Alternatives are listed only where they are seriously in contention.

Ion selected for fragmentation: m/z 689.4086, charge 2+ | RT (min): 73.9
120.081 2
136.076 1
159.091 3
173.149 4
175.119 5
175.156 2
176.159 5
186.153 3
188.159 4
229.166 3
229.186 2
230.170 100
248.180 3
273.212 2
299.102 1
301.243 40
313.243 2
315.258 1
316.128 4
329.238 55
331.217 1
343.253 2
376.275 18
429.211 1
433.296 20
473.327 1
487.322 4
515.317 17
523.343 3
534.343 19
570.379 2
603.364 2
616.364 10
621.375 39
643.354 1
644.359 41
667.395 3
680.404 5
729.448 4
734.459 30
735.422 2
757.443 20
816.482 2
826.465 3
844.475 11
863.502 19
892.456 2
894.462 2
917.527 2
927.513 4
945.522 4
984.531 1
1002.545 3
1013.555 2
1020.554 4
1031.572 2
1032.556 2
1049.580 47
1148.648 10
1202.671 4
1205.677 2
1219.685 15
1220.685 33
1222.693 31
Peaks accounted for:
230.170 tag ion
329.238 b1
1049.580 y7
644.359 b3
301.243 a1
621.375 y4
734.459 y5
433.296 y2
757.443 b4
863.502 y6
534.343 y3
376.275 y1
515.317 b2
844.475 b5
616.364 a3
680.404 precursor-H2O²⁺
316.128 internal-WE
729.448 a4
945.522 b6
927.513 b6-H2O
487.322 a2
159.091 imm(W)
826.465 b5-H2O
1002.545 b7
603.364 y4-H2O
1031.572 y7-H2O
917.527 a6
1032.556 y7-NH3
816.482 a5
429.211 internal-WEL
984.531 b7-H2O
Proposed peptides:
1) (tmt)-VWELSTGK(tmt) | 99%
Error: -3.1 ppm
Protein match: Protein will die slowly (wds, Q9V3J8)
Location: 140-147
Order not fixed by the main ion series: none

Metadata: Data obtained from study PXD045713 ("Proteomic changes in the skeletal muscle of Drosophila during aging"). organism=Drosophila melanogaster. The study asks how the skeletal muscle proteome of Drosophila changes with age, as part of work on the ubiquitin-conjugating enzyme UBE2D/eff in proteostasis. Thoraces from young (1-week) and old (8-week) male w1118 flies (5 biological replicates each) were TMT-labelled, pooled and fractionated, so every run holds all samples. The sample: run type: fraction series; strain: w1118; material: thorax (skeletal muscle), male; mixed conditions: age 1 week and 8 weeks; fraction: 4. The proteins underwent trypsin digestion. How were the spectra acquired? On Orbitrap Fusion, using HCD.